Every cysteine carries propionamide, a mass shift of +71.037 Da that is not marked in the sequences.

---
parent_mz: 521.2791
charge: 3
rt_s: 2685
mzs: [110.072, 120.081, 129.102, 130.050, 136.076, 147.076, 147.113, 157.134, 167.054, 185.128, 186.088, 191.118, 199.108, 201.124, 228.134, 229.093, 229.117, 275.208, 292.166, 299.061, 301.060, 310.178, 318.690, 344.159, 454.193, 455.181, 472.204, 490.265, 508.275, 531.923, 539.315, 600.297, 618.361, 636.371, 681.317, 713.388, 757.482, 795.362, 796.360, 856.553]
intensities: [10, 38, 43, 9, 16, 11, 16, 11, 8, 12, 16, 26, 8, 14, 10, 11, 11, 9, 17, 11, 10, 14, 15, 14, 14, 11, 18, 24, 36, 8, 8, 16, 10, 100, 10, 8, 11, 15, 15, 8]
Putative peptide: QDLDINNIPTYKK
Confidence: 90%
Modified residues: none
Molecular formula: C69H112N18O23
Calculated monoisotopic mass: 1560.8148 Da
Precursor mass error: +0.4 ppm
Backbone bonds with an ion: 5 of 12
Protein match: Calbindin (CALB1, P04467)
Residues: 224-236
Taxon: Bos taurus
Stretches of unproven order: Q1-D4, I5-I8, T10-Y11
Labelled peaks: 129.102 -> y1-H2O+, 136.076 -> imm(Y), 147.113 -> y1+, 199.108 -> int(PT), 201.124 -> int(DL-CO), 228.134 -> int(IN), 229.093 -> int(NN), 229.117 -> int(DL), 275.208 -> y2+, 292.166 -> int(YK), 310.178 -> y5-NH3++, 318.690 -> y5++, 454.193 -> b4-H2O+, 455.181 -> b4-NH3+, 472.204 -> b4+, 490.265 -> int(PTYK), 539.315 -> y4+, 618.361 -> y5-H2O+, 636.371 -> y5+, 681.317 -> b6-H2O+, 795.362 -> b7-H2O+, 796.360 -> b7-H2O+ isotope

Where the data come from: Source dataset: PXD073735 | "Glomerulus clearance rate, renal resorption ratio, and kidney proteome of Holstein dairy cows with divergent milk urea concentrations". Organism of origin: Bos taurus. Enzyme used for proteolysis: trypsin. Tandem mass spectra were obtained on Q Exactive HF.